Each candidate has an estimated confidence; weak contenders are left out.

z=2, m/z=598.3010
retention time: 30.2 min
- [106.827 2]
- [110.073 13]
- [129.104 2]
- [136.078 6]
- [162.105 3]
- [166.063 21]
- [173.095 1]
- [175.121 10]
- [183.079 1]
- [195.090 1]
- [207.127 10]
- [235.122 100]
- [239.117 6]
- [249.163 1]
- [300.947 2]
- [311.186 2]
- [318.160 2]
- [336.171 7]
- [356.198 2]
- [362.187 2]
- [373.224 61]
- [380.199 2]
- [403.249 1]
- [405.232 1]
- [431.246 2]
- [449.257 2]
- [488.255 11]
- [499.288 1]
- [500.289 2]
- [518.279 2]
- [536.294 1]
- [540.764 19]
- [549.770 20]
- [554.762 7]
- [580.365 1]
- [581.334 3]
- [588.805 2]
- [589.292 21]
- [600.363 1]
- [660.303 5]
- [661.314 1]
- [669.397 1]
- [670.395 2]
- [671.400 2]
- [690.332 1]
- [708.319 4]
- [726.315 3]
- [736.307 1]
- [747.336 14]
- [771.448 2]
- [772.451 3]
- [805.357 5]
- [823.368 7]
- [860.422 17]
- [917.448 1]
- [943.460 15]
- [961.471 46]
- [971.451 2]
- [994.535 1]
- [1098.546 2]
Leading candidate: PHTLSGDDPTR
Conf.: confident
PTMs: none
Formula: C49H78N16O19
Calculated mass: 1194.5629 Da
Intensity explained: 81%
Backbone bonds with an ion: 8 of 10
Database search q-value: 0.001
Termini: one end was not made by the enzyme
Order taken from the database: G6-D7, P9-T10
Peak identities:
175.121	y1
373.224	y3
488.255	y4
660.303	y6
747.336	y7
860.422	y8
961.471	y9
549.770	y10++
235.122	b2
336.171	b3
449.257	b4
536.294	b5
823.368	b8
356.198	y3-NH3
943.460	y9-H2O
540.764	y10-H2O++
318.160	b3-H2O
431.246	b4-H2O
518.279	b5-H2O
690.332	b7-H2O
805.357	b8-H2O
207.127	a2
589.292	prec-H2O++
239.117	internal HT
110.073	imm H

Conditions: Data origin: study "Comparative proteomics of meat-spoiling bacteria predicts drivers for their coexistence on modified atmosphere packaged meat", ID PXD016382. Conditions of this sample: material: bacterial cells; medium: meat simulation medium; time: exponential growth phase. enzyme=trypsin. Acquired on Q Exactive HF-X with HCD.